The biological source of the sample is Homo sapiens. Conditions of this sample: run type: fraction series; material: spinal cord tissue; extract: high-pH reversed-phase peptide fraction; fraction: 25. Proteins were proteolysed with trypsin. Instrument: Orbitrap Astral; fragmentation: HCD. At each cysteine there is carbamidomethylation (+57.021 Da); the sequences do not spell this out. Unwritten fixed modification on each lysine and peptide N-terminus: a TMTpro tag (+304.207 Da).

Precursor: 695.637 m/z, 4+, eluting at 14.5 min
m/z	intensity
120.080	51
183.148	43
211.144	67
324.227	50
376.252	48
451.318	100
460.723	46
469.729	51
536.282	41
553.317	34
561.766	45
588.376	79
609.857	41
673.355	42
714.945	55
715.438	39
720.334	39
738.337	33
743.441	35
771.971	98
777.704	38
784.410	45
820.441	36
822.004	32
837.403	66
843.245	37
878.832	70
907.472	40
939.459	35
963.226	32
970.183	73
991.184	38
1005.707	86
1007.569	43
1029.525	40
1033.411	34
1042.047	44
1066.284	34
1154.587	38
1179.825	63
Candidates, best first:
- ACDSVTSNVLPLLLEQFHK: 90%
Modifications: only the fixed ones; Chemical formula: C112[13C]14H205N27[15N]4O36S; Theoretical neutral mass: 2778.5235 Da; Explained intensity: 30%; Backbone bonds with an ion: 8 of 18; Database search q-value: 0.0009; From protein: MMS19 nucleotide excision repair protein homolog (MMS19, Q96T76); Protein positions: 385-403; Taxon: Homo sapiens; Residues the ladder does not order: D3-S4, T6-L12, L14-F17
Annotation: 451.32 -> y1, 588.38 -> y2, 837.40 -> b5, 120.08 -> F immonium, 324.23 -> internal LPL, 376.25 -> b1, 609.86 -> y7 2+, 536.28 -> b2, 720.33 -> b4-H2O, 553.32 -> y6 2+, 738.34 -> b4